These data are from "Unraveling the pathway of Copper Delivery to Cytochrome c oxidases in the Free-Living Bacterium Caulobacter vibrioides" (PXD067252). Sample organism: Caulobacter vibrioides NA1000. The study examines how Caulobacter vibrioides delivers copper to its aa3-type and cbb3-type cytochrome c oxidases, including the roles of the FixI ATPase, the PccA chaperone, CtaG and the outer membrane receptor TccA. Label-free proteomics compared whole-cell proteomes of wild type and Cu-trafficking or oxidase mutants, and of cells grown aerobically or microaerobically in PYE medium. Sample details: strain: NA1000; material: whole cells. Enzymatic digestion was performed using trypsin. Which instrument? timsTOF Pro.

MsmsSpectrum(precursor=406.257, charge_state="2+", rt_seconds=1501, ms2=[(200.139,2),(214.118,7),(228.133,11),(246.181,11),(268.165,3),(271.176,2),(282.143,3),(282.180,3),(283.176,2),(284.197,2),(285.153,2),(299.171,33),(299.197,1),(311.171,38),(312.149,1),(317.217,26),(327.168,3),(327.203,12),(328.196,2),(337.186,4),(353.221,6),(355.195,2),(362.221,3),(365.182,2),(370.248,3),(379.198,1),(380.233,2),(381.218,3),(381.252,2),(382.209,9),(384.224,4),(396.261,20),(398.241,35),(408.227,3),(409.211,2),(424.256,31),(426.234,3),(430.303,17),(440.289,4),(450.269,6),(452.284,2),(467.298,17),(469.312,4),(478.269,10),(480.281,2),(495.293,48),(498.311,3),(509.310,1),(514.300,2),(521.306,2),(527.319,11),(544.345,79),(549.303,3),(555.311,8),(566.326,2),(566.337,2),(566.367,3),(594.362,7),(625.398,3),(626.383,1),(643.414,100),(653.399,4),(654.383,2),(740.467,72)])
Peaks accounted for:
* 246.181 = y2 +VK
* 317.217 = y3 +A
* 430.303 = y4 +I
* 544.345 = y5 +N
* 643.414 = y6 +V
* 740.467 = y7 +P
* 268.165 = b3 +APV
* 382.209 = b4 +N
* 495.293 = b5 +I
* 566.326 = b6 +A
* 527.319 = y5-NH3
* 626.383 = y6-NH3
* 362.221 = y7-NH3^2+
* 365.182 = b4-NH3
* 478.269 = b5-NH3
* 549.303 = b6-NH3
* 467.298 = a5
* 200.139 = internal NI-CO
* 214.118 = internal VN
* 228.133 = internal NI
* 284.197 = internal IAV
* 299.171 = internal NIA
* 311.171 = internal PVN
* 327.203 = internal VNI
* 398.241 = internal VNIA
* 424.256 = internal PVNI
* 594.362 = internal PVNIAV
Possible sequences:
1. APVNIAVK 99%
Modifications: none
Theoretical neutral mass: 810.4963 Da
Backbone bonds with an ion: 6 of 7
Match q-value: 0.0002
Source protein: Large ribosomal subunit protein bL25 (rplY, B8GZU9)